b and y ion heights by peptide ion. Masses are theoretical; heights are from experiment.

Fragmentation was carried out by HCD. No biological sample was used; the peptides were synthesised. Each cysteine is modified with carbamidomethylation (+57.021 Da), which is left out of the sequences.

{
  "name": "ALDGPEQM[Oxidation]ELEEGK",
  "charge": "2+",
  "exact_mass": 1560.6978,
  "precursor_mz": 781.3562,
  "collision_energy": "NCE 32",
  "data": [[147.113, 0.17, "y1"], [185.128, 0.63, "b2"], [204.134, 0.84, "y2"], [300.155, 0.24, "b3"], [333.177, 0.55, "y3"], [357.177, 0.07, "b4"], [426.194, 0.02, "y7^2"], [462.219, 0.65, "y4"], [490.224, 0.03, "y8^2"], [575.304, 0.39, "y5"], [583.272, 0.04, "b6"], [603.271, 1.00, "y10^2"], [631.782, 0.46, "y11^2"], [689.296, 0.13, "y12^2"], [704.346, 0.42, "y6"], [711.331, 0.03, "b7"], [745.838, 0.03, "y13^2"], [851.382, 0.57, "y7"], [979.440, 0.33, "y8"], [987.409, 0.03, "b9"], [1108.483, 0.20, "y9"], [1205.535, 0.33, "y10"], [1262.557, 0.28, "y11"], [1377.584, 0.27, "y12"]]
}

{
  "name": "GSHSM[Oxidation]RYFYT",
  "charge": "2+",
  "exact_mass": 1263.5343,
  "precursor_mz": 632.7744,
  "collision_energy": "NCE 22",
  "data": [[120.066, 0.02, "y1"], [282.120, 0.09, "b3"], [283.129, 0.14, "y2"], [369.152, 0.04, "b4"], [418.179, 0.03, "b7^2"], [430.197, 0.02, "y3"], [491.714, 0.34, "b8^2"], [492.218, 0.09, "y7^2"], [516.187, 0.02, "b5"], [560.748, 0.40, "y8^2"], [573.245, 1.00, "b9^2"], [604.264, 0.04, "y9^2"], [672.288, 0.02, "b6"], [749.362, 0.02, "y5"], [835.352, 0.05, "b7"], [896.397, 0.03, "y6"], [982.420, 0.13, "b8"], [983.429, 0.17, "y7"], [1145.483, 0.02, "b9"]]
}

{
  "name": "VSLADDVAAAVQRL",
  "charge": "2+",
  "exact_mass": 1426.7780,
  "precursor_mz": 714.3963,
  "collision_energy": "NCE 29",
  "data": [[187.108, 0.21, "b2"], [288.203, 0.13, "y2"], [300.192, 0.22, "b3"], [371.229, 0.15, "b4"], [416.262, 0.26, "y3"], [486.256, 0.14, "b5"], [515.330, 0.31, "y4"], [586.367, 0.43, "y5"], [601.283, 0.18, "b6"], [621.346, 0.03, "y12^2"], [657.404, 0.58, "y6"], [700.351, 0.06, "b7"], [728.441, 1.00, "y7"], [771.388, 0.03, "b8"], [827.510, 0.23, "y8"], [842.425, 0.03, "b9"], [913.463, 0.02, "b10"], [942.537, 0.23, "y9"], [1057.564, 0.45, "y10"], [1128.601, 0.38, "y11"], [1241.685, 0.07, "y12"], [1328.717, 0.04, "y13"]]
}

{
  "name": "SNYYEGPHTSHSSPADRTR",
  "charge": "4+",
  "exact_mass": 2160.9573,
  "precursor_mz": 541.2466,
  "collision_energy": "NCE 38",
  "data": [[175.119, 0.25, "y1"], [202.082, 1.00, "b2"], [216.638, 0.33, "y3^2"], [342.841, 0.02, "y9^3"], [358.196, 0.23, "y6^2"], [365.146, 0.11, "b3"], [401.712, 0.13, "y7^2"], [432.268, 0.28, "y3"], [445.228, 0.61, "y8^2"], [451.220, 0.27, "y12^3"], [483.571, 0.27, "y13^3"], [502.578, 0.49, "y14^3"], [513.757, 0.36, "y9^2"], [525.220, 0.03, "b9^2"], [545.593, 0.16, "y15^3"], [557.273, 0.68, "y10^2"], [599.947, 0.23, "y16^3"], [607.797, 0.95, "y11^2"], [654.301, 0.04, "y17^3"], [676.327, 0.47, "y12^2"], [715.385, 0.16, "y6"], [724.853, 0.23, "y13^2"], [753.364, 0.61, "y14^2"], [802.417, 0.03, "y7"], [817.885, 0.35, "y15^2"], [889.449, 0.06, "y8"], [899.417, 0.14, "y16^2"]]
}

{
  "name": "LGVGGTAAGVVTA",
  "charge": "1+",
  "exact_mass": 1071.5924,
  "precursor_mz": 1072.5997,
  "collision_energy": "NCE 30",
  "data": [[171.113, 0.09, "b2"], [191.103, 0.14, "y2"], [270.181, 0.05, "b3"], [290.171, 0.18, "y3"], [327.203, 0.73, "b4"], [384.224, 0.30, "b5"], [446.261, 0.05, "y5"], [485.272, 0.20, "b6"], [517.298, 0.14, "y6"], [556.309, 0.80, "b7"], [588.335, 0.14, "y7"], [627.346, 0.57, "b8"], [684.367, 0.77, "b9"], [746.404, 0.05, "y9"], [783.436, 1.00, "b10"], [882.504, 0.27, "b11"], [902.494, 0.05, "y11"], [983.552, 0.11, "b12"]]
}

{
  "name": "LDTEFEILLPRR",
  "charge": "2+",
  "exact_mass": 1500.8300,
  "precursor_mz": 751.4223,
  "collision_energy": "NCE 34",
  "data": [[175.119, 0.46, "y1"], [229.118, 0.17, "b2"], [330.166, 0.11, "b3"], [384.266, 0.09, "y6^2"], [428.273, 0.20, "y3"], [448.787, 0.02, "y7^2"], [459.209, 0.07, "b4"], [522.322, 0.24, "y8^2"], [541.357, 0.10, "y4"], [586.843, 0.06, "y9^2"], [606.277, 0.05, "b5"], [637.367, 1.00, "y10^2"], [654.441, 0.13, "y5"], [694.880, 0.10, "y11^2"], [735.320, 0.11, "b6"], [767.525, 0.10, "y6"], [848.404, 0.05, "b7"], [896.568, 0.09, "y7"], [1043.636, 0.08, "y8"], [1327.726, 0.03, "b11"]]
}

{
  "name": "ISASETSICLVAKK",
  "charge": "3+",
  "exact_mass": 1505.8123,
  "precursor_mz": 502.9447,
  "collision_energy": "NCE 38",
  "data": [[147.113, 0.51, "y1"], [201.123, 0.49, "b2"], [272.160, 0.05, "b3"], [275.208, 0.49, "y2"], [279.702, 0.01, "y5^2"], [346.245, 0.85, "y3"], [359.193, 0.02, "b4"], [359.718, 0.07, "y6^2"], [416.260, 0.07, "y7^2"], [445.313, 0.55, "y4"], [459.776, 0.08, "y8^2"], [488.235, 0.02, "b5"], [510.300, 0.27, "y9^2"], [558.397, 0.39, "y5"], [574.821, 0.08, "y10^2"], [589.283, 0.03, "b6"], [618.337, 0.25, "y11^2"], [653.855, 0.09, "y12^2"], [676.315, 0.04, "b7"], [697.371, 0.08, "y13^2"], [718.428, 1.00, "y6"], [831.512, 0.41, "y7"], [918.544, 0.70, "y8"], [1019.592, 0.67, "y9"], [1148.634, 0.14, "y10"], [1235.666, 0.19, "y11"]]
}